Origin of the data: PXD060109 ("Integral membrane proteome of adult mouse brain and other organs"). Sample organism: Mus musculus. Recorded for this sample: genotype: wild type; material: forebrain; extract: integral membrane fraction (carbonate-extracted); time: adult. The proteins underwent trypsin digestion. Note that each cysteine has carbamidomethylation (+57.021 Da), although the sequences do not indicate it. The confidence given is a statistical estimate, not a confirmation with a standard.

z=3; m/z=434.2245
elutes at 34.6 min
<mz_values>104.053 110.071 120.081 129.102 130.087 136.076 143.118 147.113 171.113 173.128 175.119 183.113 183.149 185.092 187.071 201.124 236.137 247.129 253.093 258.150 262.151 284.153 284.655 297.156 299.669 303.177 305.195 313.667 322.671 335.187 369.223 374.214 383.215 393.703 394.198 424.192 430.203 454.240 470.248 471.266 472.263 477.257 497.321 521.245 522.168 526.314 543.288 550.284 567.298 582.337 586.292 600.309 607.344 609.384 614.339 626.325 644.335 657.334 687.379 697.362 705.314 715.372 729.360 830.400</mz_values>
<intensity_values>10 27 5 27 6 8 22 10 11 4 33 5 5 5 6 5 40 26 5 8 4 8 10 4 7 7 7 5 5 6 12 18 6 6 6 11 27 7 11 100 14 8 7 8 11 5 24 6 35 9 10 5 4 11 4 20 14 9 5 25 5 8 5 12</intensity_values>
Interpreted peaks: 175.12 = y1 +R; 303.18 = y2 +Q; 374.21 = y3 +A; 471.27 = y4 +P; 236.14 = y4 2+; 586.29 = y5 +D; 657.33 = y6 +A; 600.31 = y11 2+; 430.20 = b4; 543.29 = b5 +L; 644.34 = b6 +T; 322.67 = b6 2+; 715.37 = b7 +A; 830.40 = b8 +D; 454.24 = y4-NH3; 626.33 = b6-H2O; 313.67 = b6-H2O 2+; 697.36 = b7-H2O; 687.38 = a7; 187.07 = internal AD; 297.16 = internal PAQ
Putative peptide: TRGDLTADPAQR, 99%
Modifications: none; Molecular formula: C52H89N19O20; Calculated monoisotopic mass: 1299.6531 Da; Precursor mass error: -1.1 ppm; Share of listed intensity explained: 48%; Bonds covered: 9 of 11; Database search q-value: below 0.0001; Organism: Mus musculus